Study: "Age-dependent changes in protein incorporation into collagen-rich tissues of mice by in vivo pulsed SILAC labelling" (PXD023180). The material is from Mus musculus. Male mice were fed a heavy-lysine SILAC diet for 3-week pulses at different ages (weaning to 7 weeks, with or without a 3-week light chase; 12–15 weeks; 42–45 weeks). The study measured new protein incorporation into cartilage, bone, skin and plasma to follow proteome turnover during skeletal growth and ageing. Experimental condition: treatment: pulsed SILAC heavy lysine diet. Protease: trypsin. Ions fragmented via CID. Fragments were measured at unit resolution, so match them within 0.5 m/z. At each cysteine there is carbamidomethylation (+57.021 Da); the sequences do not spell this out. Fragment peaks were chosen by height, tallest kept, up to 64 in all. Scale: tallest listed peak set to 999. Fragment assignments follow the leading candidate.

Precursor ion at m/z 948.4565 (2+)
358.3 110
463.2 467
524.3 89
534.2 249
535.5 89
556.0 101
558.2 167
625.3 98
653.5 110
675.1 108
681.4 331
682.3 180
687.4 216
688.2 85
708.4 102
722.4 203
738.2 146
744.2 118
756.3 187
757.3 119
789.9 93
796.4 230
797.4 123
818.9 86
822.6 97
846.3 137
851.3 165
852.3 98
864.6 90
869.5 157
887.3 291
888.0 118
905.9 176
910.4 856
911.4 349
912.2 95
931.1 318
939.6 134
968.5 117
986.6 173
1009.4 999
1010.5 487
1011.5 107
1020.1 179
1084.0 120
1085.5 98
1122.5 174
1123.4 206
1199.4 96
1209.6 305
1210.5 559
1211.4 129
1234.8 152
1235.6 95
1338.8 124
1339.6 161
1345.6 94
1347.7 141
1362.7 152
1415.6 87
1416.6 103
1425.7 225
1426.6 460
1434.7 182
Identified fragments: b3 at 358.3; y3 at 463.2; y4 at 534.2; b5 at 558.2; y5 at 681.4; y5 13C at 682.3; b6 at 687.4; b7-H2O at 756.3; b7-H2O 13C at 757.3; y6 at 796.4; y6 13C at 797.4; b8-H2O at 869.5; b8 at 887.3; y7 at 910.4; y7 13C at 911.4; precursor-H2O++ at 939.6; b9-H2O at 968.5; b9 at 986.6; y8 at 1009.4; y8 13C at 1010.5; y9 at 1122.5; y10 at 1209.6; b12-NH3 at 1345.6; b12 at 1362.7; b13-H2O at 1415.6; b13-NH3 at 1416.6; y12 at 1425.7
Peptide: LEDLSESIVNDFAYM(+15.99)K(+6.02) - firm
Elemental formula: C77[13C]6H128N18O30S
Explained intensity: 56%
Cleavages seen: 11 of 15
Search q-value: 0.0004
Protein: Transmembrane emp24 domain-containing protein 10 (Tmed10, Q9D1D4)
Location: 154-169
Protein's organism: Mus musculus
Stretches of unproven order: L1-D3, Y14-K16